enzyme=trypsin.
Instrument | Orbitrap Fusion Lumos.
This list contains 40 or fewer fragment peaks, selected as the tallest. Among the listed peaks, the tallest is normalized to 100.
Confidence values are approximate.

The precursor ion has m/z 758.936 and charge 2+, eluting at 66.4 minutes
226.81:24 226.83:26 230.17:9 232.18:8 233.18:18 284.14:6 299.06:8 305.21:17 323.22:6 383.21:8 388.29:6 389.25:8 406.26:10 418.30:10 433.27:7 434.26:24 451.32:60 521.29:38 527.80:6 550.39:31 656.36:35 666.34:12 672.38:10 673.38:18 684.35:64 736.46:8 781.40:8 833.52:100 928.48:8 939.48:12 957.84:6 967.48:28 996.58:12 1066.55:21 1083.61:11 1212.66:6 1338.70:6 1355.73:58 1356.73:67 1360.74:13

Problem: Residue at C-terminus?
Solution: K = lysine.

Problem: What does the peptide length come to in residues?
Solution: 7 residues.

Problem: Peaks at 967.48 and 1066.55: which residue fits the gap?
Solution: The gap is 99.07, which matches valine (V), residue mass 99.07.

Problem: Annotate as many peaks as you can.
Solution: 451.32 -> y1 | 550.39 -> y2 | 736.46 -> y3 | 833.52 -> y4 | 996.58 -> y5 | 1083.61 -> y6 | 434.26 -> b1 | 521.29 -> b2 | 684.35 -> b3 | 781.40 -> b4 | 967.48 -> b5 | 1066.55 -> b6 | 666.34 -> b3-H2O | 406.26 -> a1 | 656.36 -> a3 | 939.48 -> a5 | 284.14 -> int(PW) | 383.21 -> int(PWV) | 305.21 -> whole tag

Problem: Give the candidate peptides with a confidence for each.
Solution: (tmtpro)-ESYPWVK(tmtpro)
How sure: 99%

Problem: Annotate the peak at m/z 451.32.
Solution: m/z 451.32 corresponds to y1, i.e. the last residue (K), charge 1+.

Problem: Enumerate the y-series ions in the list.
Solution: y1, y2, y3, y4, y5 and y6.